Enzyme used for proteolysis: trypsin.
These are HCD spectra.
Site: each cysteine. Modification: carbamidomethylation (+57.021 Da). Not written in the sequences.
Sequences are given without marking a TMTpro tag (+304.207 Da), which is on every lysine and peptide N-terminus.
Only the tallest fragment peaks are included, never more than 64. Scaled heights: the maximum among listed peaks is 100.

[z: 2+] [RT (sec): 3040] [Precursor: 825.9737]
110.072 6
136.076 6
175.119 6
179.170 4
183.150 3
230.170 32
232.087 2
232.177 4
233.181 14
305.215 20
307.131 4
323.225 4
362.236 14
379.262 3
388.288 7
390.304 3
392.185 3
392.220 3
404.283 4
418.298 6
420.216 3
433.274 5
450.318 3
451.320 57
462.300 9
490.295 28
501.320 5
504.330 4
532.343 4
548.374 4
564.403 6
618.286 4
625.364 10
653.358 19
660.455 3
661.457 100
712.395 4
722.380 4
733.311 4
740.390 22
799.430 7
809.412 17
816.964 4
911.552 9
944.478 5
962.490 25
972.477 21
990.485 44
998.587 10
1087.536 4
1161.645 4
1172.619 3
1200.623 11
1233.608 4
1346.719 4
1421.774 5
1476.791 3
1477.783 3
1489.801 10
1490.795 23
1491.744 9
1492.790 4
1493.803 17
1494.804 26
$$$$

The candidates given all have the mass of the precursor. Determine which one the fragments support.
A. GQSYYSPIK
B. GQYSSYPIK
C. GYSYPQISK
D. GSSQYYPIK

B, sequence GQYSSYPIK. Matched b and y fragment ions: 11 for A, 13 for B, 3 for C and 7 for D.

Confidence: high, 99%
Labelled peaks: 136.076 imm Y, 305.215 whole tag, 362.236 b1, 451.320 y1, 462.300 a2, 490.295 b2, 564.403 y2, 625.364 a3, 653.358 b3, 661.457 y3, 712.395 a4, 722.380 b4-H2O, 740.390 b4, 809.412 b5-H2O, 816.964 precursor-H2O(2+), 911.552 y5, 962.490 a6, 972.477 b6-H2O, 990.485 b6, 998.587 y6, 1087.536 b7, 1161.645 y7, 1200.623 b8